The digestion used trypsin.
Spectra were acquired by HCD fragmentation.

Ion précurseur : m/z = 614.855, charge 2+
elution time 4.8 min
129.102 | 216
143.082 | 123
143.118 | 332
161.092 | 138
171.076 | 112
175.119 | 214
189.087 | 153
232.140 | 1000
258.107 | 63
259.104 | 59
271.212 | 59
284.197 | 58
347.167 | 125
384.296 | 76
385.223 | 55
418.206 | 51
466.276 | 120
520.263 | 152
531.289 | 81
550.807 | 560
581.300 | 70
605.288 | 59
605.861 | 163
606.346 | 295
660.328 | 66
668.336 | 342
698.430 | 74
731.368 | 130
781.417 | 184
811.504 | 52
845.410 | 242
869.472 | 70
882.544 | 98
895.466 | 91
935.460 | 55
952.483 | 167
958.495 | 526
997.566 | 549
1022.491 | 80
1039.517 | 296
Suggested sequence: KQLQVTLADGR
Conf.: near certain
Alternative assignments: n/a
PTMs: none
Chemical formula: C52H93N17O17
Matched intensity: 41%
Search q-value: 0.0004
Neutral mass: 1227.695 Da
Termini: one end was not made by the enzyme
Matched peaks: {"y1": 175.119, "y2": 232.140, "y3": 347.167, "y4": 418.206, "y5": 531.289, "y10²⁺": 550.807, "p-NH3²⁺": 606.346, "b7": 811.504, "b8": 882.544, "b9": 997.566}